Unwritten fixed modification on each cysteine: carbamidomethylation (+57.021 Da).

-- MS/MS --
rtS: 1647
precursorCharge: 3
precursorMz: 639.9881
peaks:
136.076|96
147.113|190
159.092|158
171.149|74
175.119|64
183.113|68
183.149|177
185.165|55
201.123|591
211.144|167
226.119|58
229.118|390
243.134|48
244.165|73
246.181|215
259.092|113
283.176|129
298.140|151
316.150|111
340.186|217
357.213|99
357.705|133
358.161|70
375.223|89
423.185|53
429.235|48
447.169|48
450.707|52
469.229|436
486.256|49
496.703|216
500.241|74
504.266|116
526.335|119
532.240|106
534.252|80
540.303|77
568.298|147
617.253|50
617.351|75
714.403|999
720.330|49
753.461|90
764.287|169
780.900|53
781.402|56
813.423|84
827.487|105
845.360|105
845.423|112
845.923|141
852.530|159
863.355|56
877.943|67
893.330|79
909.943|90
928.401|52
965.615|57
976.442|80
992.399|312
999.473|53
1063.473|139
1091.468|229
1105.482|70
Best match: VEESRDEM(ox)VLPLEEVK, probability 99%
Modifications: oxidation on M8
Molecular formula: C81H136N20O31S
Calculated mass: 1916.9401 Da
Precursor mass error: +1.2 ppm
Matched intensity: 71%
Source protein: Periplasmic chaperone PpiD (VSAL_I0823, B6EHK8)
Protein positions: 469-484
Protein's organism: Aliivibrio salmonicida
Order taken from the database: S4-E7
Assignments:
m/z 714.403: y6
m/z 201.123: a2
m/z 469.229: int PLEE
m/z 229.118: b2
m/z 992.399: b8
m/z 1091.468: b9
m/z 340.186: int PLE
m/z 496.703: b8^2
m/z 246.181: y2
m/z 147.113: y1
m/z 183.149: int LP-CO
m/z 211.144: int LP
m/z 568.298: int PLEEV
m/z 845.923: y14^2 iso1
m/z 1063.473: a9
m/z 357.705: y6^2
m/z 504.266: y4
m/z 259.092: int EE
m/z 845.423: y14^2
m/z 827.487: y7
m/z 845.360: b7
m/z 357.213: y3-H2O
m/z 909.943: y15^2
m/z 375.223: y3
m/z 813.423: y14-CH4SO^2
m/z 617.351: y5
m/z 358.161: b3
m/z 877.943: y15-CH4SO^2
m/z 781.402: y13^2 iso1
m/z 780.900: y13^2
m/z 423.185: b7^2
m/z 928.401: b8-CH4SO
m/z 486.256: y4-H2O
m/z 243.134: int LE

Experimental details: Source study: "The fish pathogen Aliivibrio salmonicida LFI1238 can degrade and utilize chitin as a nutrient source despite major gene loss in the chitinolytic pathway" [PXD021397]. The sample under study is from Aliivibrio salmonicida LFI1238. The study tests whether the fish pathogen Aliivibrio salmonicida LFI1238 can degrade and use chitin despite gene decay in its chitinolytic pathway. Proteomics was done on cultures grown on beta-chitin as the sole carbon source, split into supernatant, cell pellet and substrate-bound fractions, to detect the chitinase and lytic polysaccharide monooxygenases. Conditions of this sample: strain: LFI1238; medium: minimal medium with 1% beta-chitin as sole carbon source; time: mid-exponential phase. Cleavage enzyme: trypsin. Setup: Q Exactive, HCD.